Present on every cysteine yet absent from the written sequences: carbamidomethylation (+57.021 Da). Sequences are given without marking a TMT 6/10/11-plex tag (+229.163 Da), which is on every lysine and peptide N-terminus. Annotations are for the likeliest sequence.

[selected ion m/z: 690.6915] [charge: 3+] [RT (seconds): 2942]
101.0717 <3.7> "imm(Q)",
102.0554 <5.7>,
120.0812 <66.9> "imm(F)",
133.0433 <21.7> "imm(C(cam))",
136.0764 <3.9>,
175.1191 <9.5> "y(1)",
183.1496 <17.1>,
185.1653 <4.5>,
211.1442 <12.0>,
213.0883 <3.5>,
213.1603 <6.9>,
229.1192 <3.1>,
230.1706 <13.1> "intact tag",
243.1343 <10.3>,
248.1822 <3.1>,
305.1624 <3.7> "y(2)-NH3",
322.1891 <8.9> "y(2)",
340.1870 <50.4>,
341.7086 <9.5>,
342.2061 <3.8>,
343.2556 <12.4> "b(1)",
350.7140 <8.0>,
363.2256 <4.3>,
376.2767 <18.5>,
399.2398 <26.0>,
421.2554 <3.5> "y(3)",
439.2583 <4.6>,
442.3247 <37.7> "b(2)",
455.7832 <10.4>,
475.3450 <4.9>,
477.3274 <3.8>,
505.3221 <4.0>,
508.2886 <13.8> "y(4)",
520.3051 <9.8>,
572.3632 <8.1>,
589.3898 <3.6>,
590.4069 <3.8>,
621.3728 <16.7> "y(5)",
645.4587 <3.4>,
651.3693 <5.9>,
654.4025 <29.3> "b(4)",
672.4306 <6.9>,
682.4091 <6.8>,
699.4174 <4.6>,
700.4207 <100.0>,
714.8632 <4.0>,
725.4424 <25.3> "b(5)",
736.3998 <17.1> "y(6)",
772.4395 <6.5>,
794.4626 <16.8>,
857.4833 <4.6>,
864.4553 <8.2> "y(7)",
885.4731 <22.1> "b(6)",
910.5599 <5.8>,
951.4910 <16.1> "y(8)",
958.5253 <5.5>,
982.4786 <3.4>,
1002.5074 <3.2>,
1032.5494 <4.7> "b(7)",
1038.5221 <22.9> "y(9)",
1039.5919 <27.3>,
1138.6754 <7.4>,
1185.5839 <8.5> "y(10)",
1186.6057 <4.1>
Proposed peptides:
  LVPDACFSSQDLSVFR, 99%
Modified residues: only the fixed ones
Elemental formula: C89[13C]4H145N22[15N]O28S
Monoisotopic mass: 2069.0455 Da
Mass error: +3.5 ppm
From protein: Phosphoinositide-3-kinase adaptor protein 1 (Pik3ap1, F1M784)
Organism: Rattus norvegicus
Neutral mass: 2069.053 Da
Order not shown by the fragments: P3-D4

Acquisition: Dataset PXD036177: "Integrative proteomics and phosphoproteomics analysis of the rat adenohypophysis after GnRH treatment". Origin (species): Rattus norvegicus. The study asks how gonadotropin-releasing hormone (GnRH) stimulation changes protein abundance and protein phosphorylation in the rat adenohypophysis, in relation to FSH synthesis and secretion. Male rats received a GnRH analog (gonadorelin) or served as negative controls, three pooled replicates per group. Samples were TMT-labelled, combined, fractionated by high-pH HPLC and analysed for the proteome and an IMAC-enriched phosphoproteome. Sample details: material: adenohypophysis; multiplexed conditions: negative control and GnRH (gonadorelin) treated. Protease for the digest: trypsin. Instrument and fragmentation method: Q Exactive HF, HCD.